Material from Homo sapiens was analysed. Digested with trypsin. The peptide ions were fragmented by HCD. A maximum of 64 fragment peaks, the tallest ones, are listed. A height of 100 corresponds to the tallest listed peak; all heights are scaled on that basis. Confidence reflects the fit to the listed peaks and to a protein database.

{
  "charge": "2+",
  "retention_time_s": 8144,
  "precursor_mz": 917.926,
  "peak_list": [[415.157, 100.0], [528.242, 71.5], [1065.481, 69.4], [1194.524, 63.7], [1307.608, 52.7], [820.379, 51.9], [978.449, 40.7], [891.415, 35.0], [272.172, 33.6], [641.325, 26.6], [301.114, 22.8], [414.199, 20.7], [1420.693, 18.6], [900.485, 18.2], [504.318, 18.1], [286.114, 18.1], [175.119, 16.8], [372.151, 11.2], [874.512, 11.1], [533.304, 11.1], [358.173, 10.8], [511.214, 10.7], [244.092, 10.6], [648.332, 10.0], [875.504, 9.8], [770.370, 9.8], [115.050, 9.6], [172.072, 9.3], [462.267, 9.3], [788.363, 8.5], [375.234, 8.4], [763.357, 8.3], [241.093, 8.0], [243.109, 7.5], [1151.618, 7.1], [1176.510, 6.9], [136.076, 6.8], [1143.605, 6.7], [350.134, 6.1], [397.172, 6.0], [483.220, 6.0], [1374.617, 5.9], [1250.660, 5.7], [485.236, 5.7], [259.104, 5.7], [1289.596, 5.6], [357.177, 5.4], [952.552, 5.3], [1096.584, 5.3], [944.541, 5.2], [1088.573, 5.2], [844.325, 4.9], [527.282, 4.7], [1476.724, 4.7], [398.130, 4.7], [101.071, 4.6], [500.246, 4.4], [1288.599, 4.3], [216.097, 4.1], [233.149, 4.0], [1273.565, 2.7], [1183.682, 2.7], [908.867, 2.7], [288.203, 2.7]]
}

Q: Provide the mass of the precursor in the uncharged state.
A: That works out to 1833.837 Da: (m/z − 1.00728) × 2.

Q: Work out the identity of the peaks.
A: 175.12 [y1+], 288.20 [y2+], 375.23 [y3+], 462.27 [y4+], 533.30 [y5+], 648.33 [y6+], 763.36 [y7+], 820.38 [y8+], 891.42 [y9+], 978.45 [y10+], 1065.48 [y11+], 1194.52 [y12+], 1307.61 [y13+], 1420.69 [y14+], 115.05 [b1+], 172.07 [b2+], 286.11 [b3+], 415.16 [b4+], 528.24 [b5+], 641.33 [b6+], 770.37 [b7+], 1176.51 [y12-H2O+], 1289.60 [y13-H2O+], 398.13 [b4-NH3+], 511.21 [b5-NH3+], 500.25 [a5+], 216.10 [internal SAG], 244.09 [internal NE], 301.11 [internal GNE], 357.18 [internal NEL], 414.20 [internal GNEL]

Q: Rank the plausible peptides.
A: (+43.01)-AGNELLESSAGDDASSLR 0.99